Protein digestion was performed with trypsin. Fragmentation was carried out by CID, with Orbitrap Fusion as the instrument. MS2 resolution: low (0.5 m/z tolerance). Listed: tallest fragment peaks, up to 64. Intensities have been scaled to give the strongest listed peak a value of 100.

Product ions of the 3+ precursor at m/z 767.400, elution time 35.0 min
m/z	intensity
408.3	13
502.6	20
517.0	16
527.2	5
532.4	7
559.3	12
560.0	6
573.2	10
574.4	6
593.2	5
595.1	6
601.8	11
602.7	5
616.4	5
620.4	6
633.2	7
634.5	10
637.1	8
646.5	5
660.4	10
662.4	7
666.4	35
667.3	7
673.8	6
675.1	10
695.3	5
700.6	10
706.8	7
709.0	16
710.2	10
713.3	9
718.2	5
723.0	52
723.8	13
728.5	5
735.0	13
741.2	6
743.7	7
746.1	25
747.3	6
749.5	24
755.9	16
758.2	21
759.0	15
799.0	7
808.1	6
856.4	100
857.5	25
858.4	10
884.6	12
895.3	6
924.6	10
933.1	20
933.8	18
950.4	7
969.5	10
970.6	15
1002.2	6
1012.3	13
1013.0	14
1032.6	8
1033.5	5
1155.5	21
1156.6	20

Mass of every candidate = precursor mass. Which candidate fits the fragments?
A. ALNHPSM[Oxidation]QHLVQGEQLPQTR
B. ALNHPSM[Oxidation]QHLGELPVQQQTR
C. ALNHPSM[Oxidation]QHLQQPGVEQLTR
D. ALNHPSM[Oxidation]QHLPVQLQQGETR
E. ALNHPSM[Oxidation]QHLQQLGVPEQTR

It is B, ALNHPSM[Oxidation]QHLGELPVQQQTR.

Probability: 0.99
Marked peaks:
b9++: 517.0
y4: 532.4
b10++: 573.2
b11++: 601.8
b6: 620.4
y5: 660.4
b12++: 666.4
b13++: 723.0
y7: 856.4
y7 isotope: 857.5
y15++: 884.6
b8: 895.3
y16++: 933.1
y8: 969.5
b18++: 1013.0
y10: 1155.5